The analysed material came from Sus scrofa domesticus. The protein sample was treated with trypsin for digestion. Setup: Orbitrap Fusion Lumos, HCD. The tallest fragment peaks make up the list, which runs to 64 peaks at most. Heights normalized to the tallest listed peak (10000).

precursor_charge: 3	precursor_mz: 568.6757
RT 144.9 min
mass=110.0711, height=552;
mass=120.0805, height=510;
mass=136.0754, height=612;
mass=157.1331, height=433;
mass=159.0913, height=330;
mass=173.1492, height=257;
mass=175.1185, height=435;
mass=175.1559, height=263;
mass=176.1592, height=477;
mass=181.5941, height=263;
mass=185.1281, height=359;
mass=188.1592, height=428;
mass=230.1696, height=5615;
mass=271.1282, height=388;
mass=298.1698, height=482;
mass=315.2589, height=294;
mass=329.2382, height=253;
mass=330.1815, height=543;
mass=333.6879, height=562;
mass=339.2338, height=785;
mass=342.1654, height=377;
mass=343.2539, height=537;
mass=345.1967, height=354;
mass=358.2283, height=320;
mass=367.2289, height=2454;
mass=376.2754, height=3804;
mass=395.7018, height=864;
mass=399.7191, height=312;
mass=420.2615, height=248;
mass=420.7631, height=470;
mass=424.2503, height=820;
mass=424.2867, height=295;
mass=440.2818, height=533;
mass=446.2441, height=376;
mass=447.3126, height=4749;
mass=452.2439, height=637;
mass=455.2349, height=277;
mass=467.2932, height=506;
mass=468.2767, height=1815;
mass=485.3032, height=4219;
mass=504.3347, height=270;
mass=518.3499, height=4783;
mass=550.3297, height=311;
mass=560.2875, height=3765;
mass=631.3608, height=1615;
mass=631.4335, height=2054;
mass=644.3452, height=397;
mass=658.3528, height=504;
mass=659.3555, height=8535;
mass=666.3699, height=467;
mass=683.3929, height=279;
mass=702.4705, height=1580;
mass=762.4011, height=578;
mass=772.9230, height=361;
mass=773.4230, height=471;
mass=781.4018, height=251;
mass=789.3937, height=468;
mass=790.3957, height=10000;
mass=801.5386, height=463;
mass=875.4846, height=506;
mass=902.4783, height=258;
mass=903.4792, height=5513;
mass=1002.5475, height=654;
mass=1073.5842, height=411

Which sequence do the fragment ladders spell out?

The precursor at m/z 568.6757, charge 3+, has a neutral mass of 1703.005 Da.

y ladder as read from the C-terminus, with water plus a proton (19.018) as the base:
y1 376.2754: +357.2576 = K(+229.16)
y2 447.3126: +71.0372 = A
y3 518.3499: +71.0373 = A
y4 631.4335: +113.0836 = L/I
y5 702.4705: +71.0370 = A
y6 801.5386: +99.0681 = V
From: last y ion; to: whole peptide (MH+); difference: 902.47 = residues not identified by this step

b series, reading in from the N-terminus, initial value a proton (1.007):
b1 345.1967: +344.1894 = D with the terminal +229.16
b2 446.2441: +101.0474 = T
b3 560.2875: +114.0434 = N
b4 659.3555: +99.0680 = V
b5 790.3957: +131.0402 = M
b6 903.4792: +113.0835 = L/I
b7 1002.5475: +99.0683 = V
b8 1073.5842: +71.0367 = A

We match the spectrum to [+229.1629]-DTNVMLVALAAK[+229.1629], calculated mass 1703.006 Da. The mass differences alone cannot distinguish L from I.

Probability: 99%
Matched peaks:
376.2754,y(1)
447.3126,y(2)
518.3499,y(3)
631.4335,y(4)
702.4705,y(5)
801.5386,y(6)
420.2615,y(10)^3+
345.1967,b(1)
446.2441,b(2)
560.2875,b(3)
659.3555,b(4)
790.3957,b(5)
903.4792,b(6)
1002.5475,b(7)
1073.5842,b(8)
631.3608,a(4)
762.4011,a(5)
875.4846,a(6)
157.1331,AL-CO internal
185.1281,AL internal
230.1696,intact tag